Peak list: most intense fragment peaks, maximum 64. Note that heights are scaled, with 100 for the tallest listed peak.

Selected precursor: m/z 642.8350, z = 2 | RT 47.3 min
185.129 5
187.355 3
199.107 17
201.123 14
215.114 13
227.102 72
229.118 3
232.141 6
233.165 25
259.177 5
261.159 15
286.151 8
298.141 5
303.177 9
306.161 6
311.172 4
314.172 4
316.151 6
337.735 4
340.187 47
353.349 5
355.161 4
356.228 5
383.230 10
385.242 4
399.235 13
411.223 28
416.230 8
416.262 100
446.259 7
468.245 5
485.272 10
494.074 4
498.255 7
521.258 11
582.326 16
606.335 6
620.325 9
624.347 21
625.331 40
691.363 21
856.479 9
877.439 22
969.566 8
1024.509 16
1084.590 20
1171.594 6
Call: IFFWAVSTGEK
How sure: 99%
Mods: none; Chemical formula: C63H89N13O16; Precursor error: +0.3 ppm; Bonds covered: 6 of 10; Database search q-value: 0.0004; Taxon: Chlorobaculum tepidum; Observed mass: 1283.655 Da
Ions assigned: 233.165: a2 | 877.439: y8 | 691.363: y7 | 1024.509: y9 | 261.159: b2 | 521.258: y5 | 620.325: y6 | 1171.594: y10 | 316.151: y3-17

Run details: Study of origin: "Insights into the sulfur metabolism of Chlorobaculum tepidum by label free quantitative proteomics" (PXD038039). Species sampled: Chlorobaculum tepidum TLS. Digest: trypsin. Fragmentation method: HCD.